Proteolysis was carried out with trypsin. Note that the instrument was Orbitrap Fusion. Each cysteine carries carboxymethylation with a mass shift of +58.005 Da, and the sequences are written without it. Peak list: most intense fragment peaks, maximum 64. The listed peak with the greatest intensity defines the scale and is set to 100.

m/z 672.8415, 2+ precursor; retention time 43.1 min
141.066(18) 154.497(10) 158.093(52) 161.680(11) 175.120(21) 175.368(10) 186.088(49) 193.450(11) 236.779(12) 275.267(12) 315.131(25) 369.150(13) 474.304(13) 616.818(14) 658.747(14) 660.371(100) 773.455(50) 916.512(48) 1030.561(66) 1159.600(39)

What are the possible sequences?
NAENE(me)LGEVTVR (90%)

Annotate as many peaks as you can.
mz,ion
158.093,a2
175.120,y1
186.088,b2
315.131,b3
474.304,y4
660.371,y6
773.455,y7
916.512,y8
1030.561,y9
1159.600,y10

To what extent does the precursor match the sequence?
We calculate m/z 672.8413, so the error is +0.3 ppm.

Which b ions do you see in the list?
b2 and b3.

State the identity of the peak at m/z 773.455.
The identity of the m/z 773.455 peak is y7: the last 7 residues (LGEVTVR), charge 1+.